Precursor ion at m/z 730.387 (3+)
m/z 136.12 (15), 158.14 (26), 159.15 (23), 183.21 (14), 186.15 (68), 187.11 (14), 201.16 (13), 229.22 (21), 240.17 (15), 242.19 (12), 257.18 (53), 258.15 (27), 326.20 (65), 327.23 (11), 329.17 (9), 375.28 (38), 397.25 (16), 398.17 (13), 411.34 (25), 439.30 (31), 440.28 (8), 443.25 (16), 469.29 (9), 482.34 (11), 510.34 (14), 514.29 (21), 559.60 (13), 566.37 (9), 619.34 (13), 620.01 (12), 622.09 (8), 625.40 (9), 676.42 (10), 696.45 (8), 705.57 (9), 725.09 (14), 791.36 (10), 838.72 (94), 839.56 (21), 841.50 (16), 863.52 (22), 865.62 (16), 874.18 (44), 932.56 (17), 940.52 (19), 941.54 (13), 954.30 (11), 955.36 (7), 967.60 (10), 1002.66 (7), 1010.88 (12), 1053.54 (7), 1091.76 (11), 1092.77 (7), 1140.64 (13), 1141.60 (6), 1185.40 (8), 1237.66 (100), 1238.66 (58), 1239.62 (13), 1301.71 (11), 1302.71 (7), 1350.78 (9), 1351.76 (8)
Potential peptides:
  NAAWAPLDLPSIVSEHLPMK: 99%
Modifications: none
Calculated monoisotopic mass: 2188.1351 Da
Intensity explained: 56%
Cleavages seen: 12 of 19
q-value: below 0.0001
Taxon: Mus musculus
Precursor neutral mass: 2188.139 Da
Residues whose order the peaks leave open: N1-A2, P6-D8, S14-E15, H16-L17, P18-K20
Explained peaks: 375.28 is y3 +PMK, 625.40 is y5 +HL, 841.50 is y7 +SE, 940.52 is y8 +V, 1053.54 is y9 +I, 1140.64 is y10 +S, 1237.66 is y11 +P, 619.34 is y11++, 1350.78 is y12 +L, 838.72 is y15++ +PLD, 874.18 is y16++ +A, 1002.66 is y18++ +AW, 186.15 is b2 +NA, 257.18 is b3 +A, 443.25 is b4 +W, 514.29 is b5 +A, 240.17 is b3-NH3, 158.14 is a2, 229.22 is a3, 696.45 is a7, 159.15 is imm(W), 941.54 is y8 13C, 1141.60 is y10 13C, 1238.66 is y11 13C, 1351.76 is y12 13C

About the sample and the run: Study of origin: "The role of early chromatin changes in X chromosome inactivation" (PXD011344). Derived from Mus musculus. Sample conditions: strain: TX1072 female embryonic stem cell line or derived clone; material: embryonic stem cell nuclear extract; extract: anti-FLAG immunoprecipitation, on-bead digest. Enzymatic digestion was performed using trypsin. Instrument used: Orbitrap Fusion. Fragmentation used: HCD. The fragment scans are low resolution (about ±0.5 m/z).